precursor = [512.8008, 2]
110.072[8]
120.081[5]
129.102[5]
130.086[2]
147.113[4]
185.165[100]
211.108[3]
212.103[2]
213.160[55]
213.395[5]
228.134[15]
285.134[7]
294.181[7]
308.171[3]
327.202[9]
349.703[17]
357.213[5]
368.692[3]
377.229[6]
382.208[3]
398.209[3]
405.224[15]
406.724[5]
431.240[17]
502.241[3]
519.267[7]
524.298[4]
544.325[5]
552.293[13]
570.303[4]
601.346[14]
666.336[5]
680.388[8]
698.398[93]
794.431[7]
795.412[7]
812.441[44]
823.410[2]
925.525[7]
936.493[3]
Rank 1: VLNPGLHFK
ID confidence: 99%
Mods: none
Chemical formula: C49H77N13O11
Theoretical neutral mass: 1023.5866 Da
Precursor mass error: +0.5 ppm
Explained intensity: 88%
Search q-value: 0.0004
Measured neutral mass: 1023.587 Da
Labelled peaks:
110.072[8] = immonium H
120.081[5] = immonium F
129.102[5] = y1-H2O
130.086[2] = y1-NH3
147.113[4] = y1
185.165[100] = a2
211.108[3] = n/a
212.103[2] = int NP
213.160[55] = b2
213.395[5] = n/a
228.134[15] = int LN
285.134[7] = int HF
294.181[7] = y2
308.171[3] = int GLH
327.202[9] = b3
349.703[17] = y6++
357.213[5] = n/a
368.692[3] = n/a
377.229[6] = n/a
382.208[3] = int LNPG
398.209[3] = y7-NH3++
405.224[15] = int PGLH
406.724[5] = y7++
431.240[17] = y3
502.241[3] = n/a
519.267[7] = n/a
524.298[4] = n/a
544.325[5] = y4
552.293[13] = int PGLHF
570.303[4] = n/a
601.346[14] = y5
666.336[5] = n/a
680.388[8] = n/a
698.398[93] = y6
794.431[7] = n/a
795.412[7] = y7-NH3
812.441[44] = y7
823.410[2] = n/a
925.525[7] = y8
936.493[3] = n/a

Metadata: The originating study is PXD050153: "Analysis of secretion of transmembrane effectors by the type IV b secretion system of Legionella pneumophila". Sample origin: Legionella pneumophila. Protease: trypsin. The peptide ions were fragmented by HCD; the mass spectrometer was Q Exactive.